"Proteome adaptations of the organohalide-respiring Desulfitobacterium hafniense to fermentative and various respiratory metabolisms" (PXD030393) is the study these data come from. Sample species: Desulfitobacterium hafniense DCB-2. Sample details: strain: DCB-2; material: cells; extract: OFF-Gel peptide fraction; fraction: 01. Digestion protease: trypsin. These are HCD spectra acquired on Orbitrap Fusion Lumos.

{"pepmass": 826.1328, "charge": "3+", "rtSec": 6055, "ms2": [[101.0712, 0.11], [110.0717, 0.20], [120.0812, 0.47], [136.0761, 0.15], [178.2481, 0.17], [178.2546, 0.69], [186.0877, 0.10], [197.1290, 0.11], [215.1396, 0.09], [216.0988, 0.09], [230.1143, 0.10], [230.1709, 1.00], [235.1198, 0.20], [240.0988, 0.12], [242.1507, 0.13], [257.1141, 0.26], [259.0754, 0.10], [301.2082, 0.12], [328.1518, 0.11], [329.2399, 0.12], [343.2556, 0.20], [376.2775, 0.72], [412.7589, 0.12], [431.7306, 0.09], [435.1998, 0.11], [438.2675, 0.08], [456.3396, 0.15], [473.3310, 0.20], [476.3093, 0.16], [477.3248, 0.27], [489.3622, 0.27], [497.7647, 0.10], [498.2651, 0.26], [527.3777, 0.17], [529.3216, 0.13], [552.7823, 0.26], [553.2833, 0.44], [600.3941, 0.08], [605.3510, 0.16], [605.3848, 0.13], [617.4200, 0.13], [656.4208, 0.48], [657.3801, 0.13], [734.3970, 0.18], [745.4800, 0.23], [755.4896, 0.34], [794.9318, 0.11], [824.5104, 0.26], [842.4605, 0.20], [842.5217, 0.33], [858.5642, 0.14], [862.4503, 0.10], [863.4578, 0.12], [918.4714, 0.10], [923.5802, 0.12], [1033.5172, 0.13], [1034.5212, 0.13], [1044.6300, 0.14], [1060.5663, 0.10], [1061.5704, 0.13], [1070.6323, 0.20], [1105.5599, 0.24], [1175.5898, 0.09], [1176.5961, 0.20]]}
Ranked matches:
* [TMT6plex]-ILAEVSVEM[Oxidation]SQGEIQQIK[TMT6plex]: 0.99
Calculated mass: 2475.3660 Da
Error: +4.3 ppm
From protein: Polyprenyl synthetase (Dhaf_3361, B8G2M9)
Residues: 134-151
Protein's organism: Desulfitobacterium hafniense
Neutral mass: 2475.377 Da
Order not shown by the fragments: V7-E8, M9-Q11, G12-E13
Assignments: y1 376.28 | y2 489.36 | y3 617.42 | y4 745.48 | y5 858.56 | y7 1044.63 | b1 343.26 | b2 456.34 | b3 527.38 | b4 656.42 | b5 755.49 | b6 842.52 | b8 1070.63 | y3-NH3 600.39 | b6-H2O 824.51 | b7-H2O 923.58 | imm(Q) 101.07 | intact tag 230.17